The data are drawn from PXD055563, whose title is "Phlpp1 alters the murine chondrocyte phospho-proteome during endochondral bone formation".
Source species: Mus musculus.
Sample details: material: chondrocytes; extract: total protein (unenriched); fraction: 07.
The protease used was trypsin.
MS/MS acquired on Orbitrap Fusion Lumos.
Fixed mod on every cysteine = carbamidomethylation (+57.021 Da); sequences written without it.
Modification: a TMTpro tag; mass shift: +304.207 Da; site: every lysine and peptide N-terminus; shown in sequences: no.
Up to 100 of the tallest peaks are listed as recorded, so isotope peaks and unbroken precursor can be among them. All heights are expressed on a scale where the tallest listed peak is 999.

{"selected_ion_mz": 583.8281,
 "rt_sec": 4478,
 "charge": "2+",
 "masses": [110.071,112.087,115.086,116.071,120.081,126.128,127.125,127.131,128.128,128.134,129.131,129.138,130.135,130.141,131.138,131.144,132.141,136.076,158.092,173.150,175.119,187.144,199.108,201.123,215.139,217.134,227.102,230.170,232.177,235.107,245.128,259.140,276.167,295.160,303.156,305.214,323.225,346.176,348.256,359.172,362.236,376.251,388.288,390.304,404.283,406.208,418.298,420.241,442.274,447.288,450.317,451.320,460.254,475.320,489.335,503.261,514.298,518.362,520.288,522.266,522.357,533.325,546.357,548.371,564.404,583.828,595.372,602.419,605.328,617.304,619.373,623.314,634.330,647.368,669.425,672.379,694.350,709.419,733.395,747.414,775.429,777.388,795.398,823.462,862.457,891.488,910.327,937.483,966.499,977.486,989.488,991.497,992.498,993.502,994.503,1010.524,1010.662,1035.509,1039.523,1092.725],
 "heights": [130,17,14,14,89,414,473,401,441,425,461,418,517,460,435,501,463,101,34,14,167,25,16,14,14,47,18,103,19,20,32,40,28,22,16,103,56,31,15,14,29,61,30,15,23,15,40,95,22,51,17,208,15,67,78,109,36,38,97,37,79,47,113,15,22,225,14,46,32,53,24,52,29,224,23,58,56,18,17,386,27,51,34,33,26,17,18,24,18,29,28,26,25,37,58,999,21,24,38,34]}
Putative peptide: DLNPFTR
Estimated probability: 95%
PTMs: only the fixed ones
Molecular formula: C46[13C]7H84N12[15N]2O15
Monoisotopic mass: 1165.6416 Da
Matched intensity: 67%
Backbone bonds with an ion: 5 of 6
Measured neutral mass: 1165.642 Da
Order not fixed by the main ion series: P4-F5
Fragment matches: 112.087 immonium R-NH3, 120.081 immonium F, 126.128 tag reporter, 127.125 tag reporter, 127.131 tag reporter, 128.128 tag reporter, 128.134 tag reporter, 129.131 tag reporter, 129.138 tag reporter, 130.135 tag reporter, 130.141 tag reporter, 131.138 tag reporter, 131.144 tag reporter, 132.141 tag reporter, 158.092 y1-NH3+, 175.119 y1+, 259.140 y2-NH3+, 276.167 y2+, 305.214 whole tag, 346.176 internal PFT, 359.172 internal NPF, 406.208 y3-NH3+, 420.241 b1+, 503.261 y4-NH3+, 520.288 y4+, 533.325 b2+, 583.828 precursor++, 617.304 y5-NH3+, 619.373 a3+, 634.330 y5+, 647.368 b3+, 747.414 y6+, 891.488 b5+